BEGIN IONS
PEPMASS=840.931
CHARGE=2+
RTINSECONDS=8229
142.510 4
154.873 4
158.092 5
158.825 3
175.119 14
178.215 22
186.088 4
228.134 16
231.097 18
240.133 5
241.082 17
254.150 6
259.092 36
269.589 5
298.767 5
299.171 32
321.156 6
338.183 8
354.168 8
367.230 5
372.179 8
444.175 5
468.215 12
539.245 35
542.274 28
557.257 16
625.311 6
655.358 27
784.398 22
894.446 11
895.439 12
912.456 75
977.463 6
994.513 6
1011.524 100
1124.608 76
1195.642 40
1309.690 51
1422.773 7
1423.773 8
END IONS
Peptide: EEINALVQELGFYR
Confidence: 99%
Modified residues: none | Chemical formula: C76H117N19O24 | Intensity explained: 86% | Backbone bonds with an ion: 11 of 13 | Stretches of unproven order: G11-F12
Interpreted peaks: 158.092: y1-NH3 | 175.119: y1 | 186.088: int. NA | 228.134: int. IN | 231.097: a2 | 241.082: b2-H2O | 259.092: b2 | 299.171: int. INA | 321.156: y2-NH3 | 338.183: y2 | 354.168: b3-H2O | 372.179: b3 | 539.245: b5-H2O | 542.274: y4 | 557.257: b5 | 655.358: y5 | 784.398: y6 | 894.446: y7-H2O | 912.456: y7 | 1011.524: y8 | 1124.608: y9 | 1195.642: y10 | 1309.690: y11 | 1422.773: y12 | 1423.773: y12+i

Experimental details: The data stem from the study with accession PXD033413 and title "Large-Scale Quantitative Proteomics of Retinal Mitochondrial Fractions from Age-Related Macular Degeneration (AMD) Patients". Species sampled: Homo sapiens. The sample: material: retinal pigment epithelium, organelle-enriched fraction; clinical group: no AMD (Minnesota Grading System stage 1). The proteins had been digested by trypsin. What were the spectra measured on? Orbitrap Fusion Lumos.